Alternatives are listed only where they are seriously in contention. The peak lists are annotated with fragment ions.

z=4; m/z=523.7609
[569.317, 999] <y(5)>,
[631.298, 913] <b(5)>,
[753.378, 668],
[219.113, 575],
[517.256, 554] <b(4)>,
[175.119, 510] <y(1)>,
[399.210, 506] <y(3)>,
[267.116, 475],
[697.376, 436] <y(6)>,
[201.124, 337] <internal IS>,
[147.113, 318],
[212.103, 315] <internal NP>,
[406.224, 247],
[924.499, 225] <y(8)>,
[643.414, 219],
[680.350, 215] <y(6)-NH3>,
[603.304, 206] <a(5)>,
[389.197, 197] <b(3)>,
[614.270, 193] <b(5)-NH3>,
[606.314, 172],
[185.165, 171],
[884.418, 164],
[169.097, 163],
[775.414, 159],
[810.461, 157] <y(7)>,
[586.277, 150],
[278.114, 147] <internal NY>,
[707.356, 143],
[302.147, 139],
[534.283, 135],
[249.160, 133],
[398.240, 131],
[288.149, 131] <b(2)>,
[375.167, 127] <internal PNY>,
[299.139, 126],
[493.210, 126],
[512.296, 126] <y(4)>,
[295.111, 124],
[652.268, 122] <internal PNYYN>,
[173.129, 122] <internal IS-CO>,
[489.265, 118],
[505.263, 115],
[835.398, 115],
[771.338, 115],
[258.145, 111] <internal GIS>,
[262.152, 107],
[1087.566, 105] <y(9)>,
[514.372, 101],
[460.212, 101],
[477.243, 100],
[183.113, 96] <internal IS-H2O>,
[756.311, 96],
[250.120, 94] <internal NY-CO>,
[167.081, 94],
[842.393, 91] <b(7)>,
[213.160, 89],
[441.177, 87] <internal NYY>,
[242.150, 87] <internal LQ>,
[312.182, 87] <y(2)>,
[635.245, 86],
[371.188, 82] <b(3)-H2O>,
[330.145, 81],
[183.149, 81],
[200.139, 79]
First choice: RMTQNPNYYNLQGISHR, secure
PTMs: none
Chemical formula: C89H138N30O27S
Monoisotopic mass: 2091.0068 Da
Precursor mass error: +3.7 ppm
Organism: Homo sapiens
Measured neutral mass: 2091.014 Da
Order not fixed by the main ion series: R1-M2, P6-N7

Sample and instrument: Biological source: Homo sapiens. Sample conditions: material: cell line; strain: JHOS4. Proteolysis was carried out with trypsin. Frag. method: HCD.